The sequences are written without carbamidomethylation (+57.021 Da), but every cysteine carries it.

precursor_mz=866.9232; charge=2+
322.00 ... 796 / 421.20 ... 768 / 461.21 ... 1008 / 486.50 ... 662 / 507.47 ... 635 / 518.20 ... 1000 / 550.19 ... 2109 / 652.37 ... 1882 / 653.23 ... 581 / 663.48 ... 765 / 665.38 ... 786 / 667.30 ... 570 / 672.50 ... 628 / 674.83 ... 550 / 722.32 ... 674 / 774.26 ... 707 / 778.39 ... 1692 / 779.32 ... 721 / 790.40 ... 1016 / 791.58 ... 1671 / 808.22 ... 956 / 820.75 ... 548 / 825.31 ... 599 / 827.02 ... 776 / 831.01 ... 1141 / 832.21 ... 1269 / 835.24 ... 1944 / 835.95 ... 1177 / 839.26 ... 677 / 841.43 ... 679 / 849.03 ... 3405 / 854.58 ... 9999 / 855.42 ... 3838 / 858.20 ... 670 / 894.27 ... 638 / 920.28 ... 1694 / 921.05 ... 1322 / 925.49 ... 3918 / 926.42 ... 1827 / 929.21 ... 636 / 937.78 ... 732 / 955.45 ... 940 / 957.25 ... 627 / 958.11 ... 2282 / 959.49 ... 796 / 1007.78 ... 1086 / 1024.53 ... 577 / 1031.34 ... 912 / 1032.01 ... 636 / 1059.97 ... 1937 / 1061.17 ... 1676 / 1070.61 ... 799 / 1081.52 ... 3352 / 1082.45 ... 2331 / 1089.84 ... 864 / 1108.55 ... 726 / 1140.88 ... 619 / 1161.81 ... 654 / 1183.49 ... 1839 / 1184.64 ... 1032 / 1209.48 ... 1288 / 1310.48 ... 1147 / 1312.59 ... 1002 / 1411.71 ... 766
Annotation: 322.00 y2+; 421.20 y3+; 550.19 y4+; 663.48 y5+; 778.39 y6+; 925.49 y7+; 1024.53 y8+; 1081.52 y9+; 1209.48 y10+; 1310.48 y11+; 652.37 b5+; 808.22 b7+; 955.45 b8+; 1070.61 b9+; 1183.49 b10+; 1312.59 b11+; 1411.71 b12+; 790.40 b7-H2O+; 653.23 b5+ isotope; 779.32 y6+ isotope; 926.42 y7+ isotope; 1082.45 y9+ isotope; 1184.64 b10+ isotope
Proposed sequence: FFQTQGVFDIEVM[+15.9949]R [0.99]
Molecular formula: C79H117N19O23S
Matched intensity: 38%
Bond coverage: 10 of 13
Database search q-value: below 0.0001
Residues the ladder does not order: F1-Q3, M13-R14

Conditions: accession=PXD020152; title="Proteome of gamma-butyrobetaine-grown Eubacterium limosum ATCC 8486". Source species: Eubacterium limosum. Experimental condition: strain: ATCC 8486; genome: CP019962.1; material: cells; treatment: gamma-butyrobetaine as growth substrate; dose: 50 mM; medium: defined anaerobic low salt medium. Proteolytic enzyme: trypsin. The data come from Orbitrap Fusion. MS2 resolution: low (0.5 m/z tolerance).